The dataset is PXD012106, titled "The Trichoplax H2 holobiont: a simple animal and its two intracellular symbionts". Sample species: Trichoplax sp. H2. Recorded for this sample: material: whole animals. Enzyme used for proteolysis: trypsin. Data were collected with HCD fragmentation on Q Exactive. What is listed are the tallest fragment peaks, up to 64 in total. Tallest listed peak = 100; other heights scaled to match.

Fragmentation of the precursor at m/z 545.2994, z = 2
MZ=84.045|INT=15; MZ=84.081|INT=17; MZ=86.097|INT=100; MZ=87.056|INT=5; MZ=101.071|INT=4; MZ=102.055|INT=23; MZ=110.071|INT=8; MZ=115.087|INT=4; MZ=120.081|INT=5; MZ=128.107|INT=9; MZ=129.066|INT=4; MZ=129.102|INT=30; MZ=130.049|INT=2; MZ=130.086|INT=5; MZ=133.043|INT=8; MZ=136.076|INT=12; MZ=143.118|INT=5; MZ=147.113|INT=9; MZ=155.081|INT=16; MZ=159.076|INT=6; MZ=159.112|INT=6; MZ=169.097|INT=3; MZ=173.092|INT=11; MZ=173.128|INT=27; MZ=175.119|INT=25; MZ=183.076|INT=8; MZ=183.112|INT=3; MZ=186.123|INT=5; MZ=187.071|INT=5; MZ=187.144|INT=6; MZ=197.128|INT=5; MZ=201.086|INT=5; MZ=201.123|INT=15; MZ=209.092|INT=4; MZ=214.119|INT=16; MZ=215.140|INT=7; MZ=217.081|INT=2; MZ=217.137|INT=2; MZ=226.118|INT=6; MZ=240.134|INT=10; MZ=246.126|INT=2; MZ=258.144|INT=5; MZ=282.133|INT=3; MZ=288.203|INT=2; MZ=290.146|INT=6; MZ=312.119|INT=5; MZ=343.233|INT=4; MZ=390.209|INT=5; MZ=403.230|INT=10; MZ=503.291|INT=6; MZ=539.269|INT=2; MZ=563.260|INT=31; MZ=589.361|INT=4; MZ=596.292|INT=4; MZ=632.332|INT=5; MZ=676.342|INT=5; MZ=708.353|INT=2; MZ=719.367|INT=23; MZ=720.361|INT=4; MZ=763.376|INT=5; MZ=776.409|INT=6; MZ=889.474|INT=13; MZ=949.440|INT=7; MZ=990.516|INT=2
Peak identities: y1 at 175.119 | y3 at 390.209 | y4 at 503.291 | y5 at 632.332 | y6 at 719.367 | y8 at 889.474 | y9 at 990.516 | b2 at 201.123 | b3 at 258.144 | b2-H2O at 183.112 | b3-H2O at 240.134 | a2 at 173.128 | imm E-H2O at 84.045 | imm L/I at 86.097 | imm Q at 101.071 | imm E at 102.055
Possible peptides:
* VTGLSEISQR, probability 99%
Molecular formula: C45H80N14O17; Theoretical neutral mass: 1088.5826 Da; Bond coverage: 8 of 9; Protein match: DOCKER domain-containing protein (TRIADDRAFT_18599, B3RM17); Location: 404-413; Residues the ladder does not order: S8-Q9
Probably mixed in: EAELNKGESIC(+57.02)IDR, 3+, precursor 545.27. Ions: b2 at 201.086 | y2 at 290.146 | y3 at 403.230 | y4 at 563.260 | y5 at 676.342 | y6 at 763.376 | y8 at 949.440